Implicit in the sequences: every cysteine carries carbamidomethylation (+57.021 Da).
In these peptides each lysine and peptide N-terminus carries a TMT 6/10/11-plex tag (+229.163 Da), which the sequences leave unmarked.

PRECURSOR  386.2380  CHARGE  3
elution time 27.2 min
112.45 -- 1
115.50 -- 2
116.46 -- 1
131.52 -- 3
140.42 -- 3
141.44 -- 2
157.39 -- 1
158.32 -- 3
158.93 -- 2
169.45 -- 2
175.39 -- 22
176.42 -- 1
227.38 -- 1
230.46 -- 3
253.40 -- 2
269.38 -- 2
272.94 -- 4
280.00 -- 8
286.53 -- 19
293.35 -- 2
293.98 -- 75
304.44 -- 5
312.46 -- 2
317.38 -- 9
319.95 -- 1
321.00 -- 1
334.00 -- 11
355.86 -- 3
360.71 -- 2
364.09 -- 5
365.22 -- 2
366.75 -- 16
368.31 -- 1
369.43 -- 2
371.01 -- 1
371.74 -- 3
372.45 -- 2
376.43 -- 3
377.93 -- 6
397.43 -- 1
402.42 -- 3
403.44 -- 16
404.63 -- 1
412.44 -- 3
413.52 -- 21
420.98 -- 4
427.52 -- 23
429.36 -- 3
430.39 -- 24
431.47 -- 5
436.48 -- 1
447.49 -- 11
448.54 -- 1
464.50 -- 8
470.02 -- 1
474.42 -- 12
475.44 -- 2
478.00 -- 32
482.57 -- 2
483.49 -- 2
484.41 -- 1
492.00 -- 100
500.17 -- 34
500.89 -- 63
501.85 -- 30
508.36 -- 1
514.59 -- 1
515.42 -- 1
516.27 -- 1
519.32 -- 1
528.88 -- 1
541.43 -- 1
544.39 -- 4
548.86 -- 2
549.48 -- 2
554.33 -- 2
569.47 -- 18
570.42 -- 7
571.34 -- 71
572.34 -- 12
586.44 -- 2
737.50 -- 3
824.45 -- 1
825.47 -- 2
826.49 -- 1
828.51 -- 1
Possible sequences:
1) SLRPAVER [confident]
Modified residues: only the fixed ones
Matched intensity: 56%
Bond coverage: 7 of 7
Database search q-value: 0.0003
Neutral mass: 1155.692 Da
Order taken from the database: none
Peak identities:
* 158.32 = y1-17
* 175.39 = y1
* 286.53 = y5^2+
* 293.98 = b3^2+
* 304.44 = y2
* 317.38 = b1
* 377.93 = b5^2+
* 402.42 = a2
* 403.44 = y3
* 404.63 = y3 isotope
* 420.98 = y7^2+
* 427.52 = b6^2+
* 430.39 = b2
* 431.47 = b2 isotope
* 474.42 = y4
* 475.44 = y4 isotope
* 492.00 = b7^2+
* 569.47 = b3-17
* 570.42 = b3-17 isotope
* 571.34 = y5
* 572.34 = y5 isotope
* 586.44 = b3

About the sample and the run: Sample source (organism): Homo sapiens. The sample: fraction: 18. The proteins underwent trypsin digestion. The fragmentation method was CID, and the measurements were made on Orbitrap Fusion Lumos. The fragment scans are low resolution (about ±0.5 m/z).